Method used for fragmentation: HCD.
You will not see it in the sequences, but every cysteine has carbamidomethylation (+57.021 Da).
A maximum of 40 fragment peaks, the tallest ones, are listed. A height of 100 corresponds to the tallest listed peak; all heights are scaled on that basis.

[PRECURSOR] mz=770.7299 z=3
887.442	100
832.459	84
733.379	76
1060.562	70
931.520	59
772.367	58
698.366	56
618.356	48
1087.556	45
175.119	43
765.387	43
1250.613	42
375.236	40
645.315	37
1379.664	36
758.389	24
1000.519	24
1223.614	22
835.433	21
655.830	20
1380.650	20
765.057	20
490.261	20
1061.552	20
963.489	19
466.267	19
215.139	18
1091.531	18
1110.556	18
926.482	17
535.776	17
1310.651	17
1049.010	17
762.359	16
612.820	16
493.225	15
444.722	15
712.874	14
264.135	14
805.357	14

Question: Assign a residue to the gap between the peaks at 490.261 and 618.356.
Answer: The gap equals 128.095 and corresponds to lysine (K), which has a residue mass of 128.095.

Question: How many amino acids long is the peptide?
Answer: Peptide length = 19 residues.

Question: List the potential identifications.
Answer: NRYPNIELSYEVVDKDSIR (0.99)

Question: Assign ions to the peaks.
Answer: y1 175.119 | y3 375.236 | y8^2 466.267 | y4 490.261 | b9-NH3^2 535.776 | y5 618.356 | b5 645.315 | y11^2 655.830 | y6 733.379 | b6 758.389 | precursor-NH3^3 765.057 | precursor-NH3^3 isotope 765.387 | y7 832.459 | b7 887.442 | y8 931.520 | b8 1000.519 | y9 1060.562 | b9 1087.556 | y10 1223.614 | b10 1250.613 | y11 1310.651 | b11 1379.664